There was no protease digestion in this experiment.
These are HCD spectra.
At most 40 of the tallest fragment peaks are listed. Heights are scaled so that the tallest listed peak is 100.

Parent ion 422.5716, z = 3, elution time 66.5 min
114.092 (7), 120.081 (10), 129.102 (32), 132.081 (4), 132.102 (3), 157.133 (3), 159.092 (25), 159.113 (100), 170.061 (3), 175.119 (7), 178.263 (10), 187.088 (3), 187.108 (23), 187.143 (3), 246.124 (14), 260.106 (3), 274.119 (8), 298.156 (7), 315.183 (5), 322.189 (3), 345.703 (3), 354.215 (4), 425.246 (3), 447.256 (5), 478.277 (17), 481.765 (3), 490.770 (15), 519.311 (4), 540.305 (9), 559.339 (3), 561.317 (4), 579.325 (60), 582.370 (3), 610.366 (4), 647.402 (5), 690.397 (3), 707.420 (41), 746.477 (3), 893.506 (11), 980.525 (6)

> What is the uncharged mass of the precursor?
Take the m/z, subtract 1.00728, multiply what remains by 3, and you get 1264.693 Da.

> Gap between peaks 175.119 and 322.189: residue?
Measured gap 147.070 versus residue mass 147.068: a match to phenylalanine (F).

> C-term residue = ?
R = arginine.

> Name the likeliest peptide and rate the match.
SVVSWKTGVFR
P(correct): 99%

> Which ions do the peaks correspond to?
imm. F at 120.08; imm. W at 159.09; a2 at 159.11; y1 at 175.12; b2 at 187.11; int SW-CO at 246.12; int SW at 274.12; int WK at 315.18; y2 at 322.19; y6-NH3++ at 345.70; y6++ at 354.22; y7++ at 447.26; y4 at 478.28; y8-H2O++ at 481.77; y8++ at 490.77; y9++ at 540.31; y5-H2O at 561.32; y5 at 579.33; y6-NH3 at 690.40; y6 at 707.42; y7 at 893.51; y8 at 980.53

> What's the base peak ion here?
The ion a2 gives the peak at m/z 159.113; it corresponds to the first 2 residues (SV), charge 1+, minus CO.

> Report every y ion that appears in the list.
y1, y2, y4, y5, y6, y7, y8 and y9.

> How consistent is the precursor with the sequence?
Since the calculated m/z is 422.5715, the error works out to +0.1 ppm.

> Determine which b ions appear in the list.
b2.